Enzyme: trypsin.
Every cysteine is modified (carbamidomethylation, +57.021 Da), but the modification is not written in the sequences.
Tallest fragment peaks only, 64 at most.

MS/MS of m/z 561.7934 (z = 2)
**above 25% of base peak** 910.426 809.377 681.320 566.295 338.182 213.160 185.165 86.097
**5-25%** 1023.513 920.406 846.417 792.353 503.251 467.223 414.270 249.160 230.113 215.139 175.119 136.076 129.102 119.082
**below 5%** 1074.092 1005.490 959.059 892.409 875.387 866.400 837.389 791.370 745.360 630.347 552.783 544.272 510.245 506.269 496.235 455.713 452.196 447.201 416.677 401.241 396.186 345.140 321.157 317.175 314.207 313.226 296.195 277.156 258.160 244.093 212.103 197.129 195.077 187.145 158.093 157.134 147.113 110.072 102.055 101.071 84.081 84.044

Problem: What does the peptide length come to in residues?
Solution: Residue count: 9.

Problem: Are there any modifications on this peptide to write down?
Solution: No reportable modification.

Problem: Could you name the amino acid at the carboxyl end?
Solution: Arginine, symbol R.

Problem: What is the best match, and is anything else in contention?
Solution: VLTQDVEYR
Estimated probability: 0.99

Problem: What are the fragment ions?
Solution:
175.119	y1
338.182	y2
467.223	y3
566.295	y4
681.320	y5
809.377	y6
910.426	y7
455.713	y7++
1023.513	y8
213.160	b2
314.207	b3
158.093	y1-NH3
321.157	y2-NH3
791.370	y6-H2O
792.353	y6-NH3
396.186	y6-H2O++
892.409	y7-H2O
447.201	y7-NH3++
1005.490	y8-H2O
503.251	y8-H2O++
296.195	b3-H2O
185.165	a2
552.783	prec-H2O++
187.145	int. LT-CO
197.129	int. LT-H2O
212.103	int. TQ-H2O
215.139	int. LT
230.113	int. TQ
244.093	int. QD
345.140	int. TQD
84.044	Imm-E-H2O
86.097	Imm-L/I
101.071	Imm-Q
102.055	Imm-E
136.076	Imm-Y

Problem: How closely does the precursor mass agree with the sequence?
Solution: Using the theoretical m/z of 561.7931, one obtains an error of +0.5 ppm.